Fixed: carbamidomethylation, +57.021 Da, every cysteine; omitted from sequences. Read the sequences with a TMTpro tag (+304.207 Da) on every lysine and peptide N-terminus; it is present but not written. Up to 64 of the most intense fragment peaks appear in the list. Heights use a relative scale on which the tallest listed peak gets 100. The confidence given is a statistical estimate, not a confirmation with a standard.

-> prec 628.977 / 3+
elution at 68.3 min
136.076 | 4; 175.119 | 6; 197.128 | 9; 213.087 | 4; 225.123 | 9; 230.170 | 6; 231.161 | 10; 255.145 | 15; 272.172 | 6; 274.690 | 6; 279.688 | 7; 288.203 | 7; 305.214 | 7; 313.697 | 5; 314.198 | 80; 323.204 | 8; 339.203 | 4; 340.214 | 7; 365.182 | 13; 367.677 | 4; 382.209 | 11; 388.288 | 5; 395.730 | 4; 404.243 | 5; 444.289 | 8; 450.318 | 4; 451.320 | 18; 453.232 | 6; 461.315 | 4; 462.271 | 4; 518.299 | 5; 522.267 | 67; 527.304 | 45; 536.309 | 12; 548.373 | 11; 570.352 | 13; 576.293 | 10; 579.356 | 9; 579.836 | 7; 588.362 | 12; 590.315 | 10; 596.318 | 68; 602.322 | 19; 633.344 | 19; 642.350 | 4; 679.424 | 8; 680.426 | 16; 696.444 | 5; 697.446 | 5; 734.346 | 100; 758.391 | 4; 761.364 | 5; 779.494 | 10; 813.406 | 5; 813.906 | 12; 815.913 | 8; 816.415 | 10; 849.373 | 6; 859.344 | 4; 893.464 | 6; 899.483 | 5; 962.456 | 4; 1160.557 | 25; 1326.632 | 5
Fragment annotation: y(1) = 175.119 | y(2) = 272.172 | y(4) = 522.267 | y(6) = 734.346 | y(6)^2+ = 367.677 | y(7) = 849.373 | y(8) = 962.456 | y(10) = 1160.557 | b(1) = 461.315 | b(1)^2+ = 231.161 | b(2)^2+ = 279.688 | b(7)^2+ = 576.293 | y(2)-NH3 = 255.145 | y(12)-H3PO4 = 1326.632 | b(3)-H3PO4^2+ = 314.198 | b(5)-H2O^2+ = 453.232 | b(7)-H3PO4^2+ = 527.304 | b(9)-H3PO4^2+ = 633.344 | b(11)-H3PO4^2+ = 758.391 | precursor-H3PO4^3+ = 596.318 | int DP = 213.087 | imm Y = 136.076 | cleaved tag = 305.214
Proposed peptide: RPS(ph)PTLDPDYSPR
Estimated probability: 99%
Lower-ranked matches: none
Modified residues: phosphorylation on S3 | Chemical formula: C73[13C]7H127N20[15N]2O28P | Share of listed intensity explained: 60% | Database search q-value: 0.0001 | Protein match: Testis specific 10 interacting protein (Tsga10ip, A0A494BAR6) | Protein positions: 555-567 | Species: Mus musculus | Neutral mass: 1883.909 Da | Order not shown by the fragments: P4-T5, P8-D9, Y10-S11

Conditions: This one is from Mus musculus. The sample: material: pancreas tissue; extract: phosphopeptide enrichment (Fe-NTA). Protein digestion was performed with trypsin. Fragmentation by HCD; spectra measured on Orbitrap Fusion Lumos.